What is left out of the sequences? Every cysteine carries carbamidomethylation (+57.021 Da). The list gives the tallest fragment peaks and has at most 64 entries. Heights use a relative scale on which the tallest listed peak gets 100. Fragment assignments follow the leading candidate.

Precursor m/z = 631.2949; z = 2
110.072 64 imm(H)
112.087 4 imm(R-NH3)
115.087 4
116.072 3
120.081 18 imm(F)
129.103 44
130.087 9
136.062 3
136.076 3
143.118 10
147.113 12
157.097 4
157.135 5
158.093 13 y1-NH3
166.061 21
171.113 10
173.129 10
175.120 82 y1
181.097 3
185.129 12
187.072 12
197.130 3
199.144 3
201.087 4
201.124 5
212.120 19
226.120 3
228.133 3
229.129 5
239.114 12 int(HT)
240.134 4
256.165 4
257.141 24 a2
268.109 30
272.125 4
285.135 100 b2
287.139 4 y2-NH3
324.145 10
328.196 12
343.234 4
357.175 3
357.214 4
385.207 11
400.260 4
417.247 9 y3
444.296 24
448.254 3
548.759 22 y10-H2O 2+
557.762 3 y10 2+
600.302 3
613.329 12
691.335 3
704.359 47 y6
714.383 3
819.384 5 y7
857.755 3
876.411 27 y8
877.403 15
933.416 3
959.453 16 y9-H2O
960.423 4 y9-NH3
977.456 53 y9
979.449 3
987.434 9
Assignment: FHTGDGTEIER
P(correct): 0.99
Formula: C53H80N16O20
Precursor error: +1.4 ppm
Backbone bonds with an ion: 7 of 10
Protein match: Amino acid permease NAAP1 (pmg, Q1K4N1)
Residues: 117-127
Species: Neurospora crassa
Neutral mass: 1260.575 Da

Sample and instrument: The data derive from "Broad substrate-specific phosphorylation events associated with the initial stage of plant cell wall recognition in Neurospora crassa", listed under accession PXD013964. Origin (species): Neurospora crassa. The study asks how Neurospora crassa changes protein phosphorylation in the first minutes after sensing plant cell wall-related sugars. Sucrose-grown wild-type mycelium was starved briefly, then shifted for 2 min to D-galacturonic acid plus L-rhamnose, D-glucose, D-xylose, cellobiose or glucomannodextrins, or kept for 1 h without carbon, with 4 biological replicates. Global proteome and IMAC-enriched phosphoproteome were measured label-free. Sample details: strain: FGSC 2489; genotype: wild type; medium: Vogel's salts, pre-grown on 2% sucrose; treatment: D-xylose; dose: 2 mM; time: 2 minute. Peptides were produced with trypsin as the protease. Acquisition instrument: Q Exactive.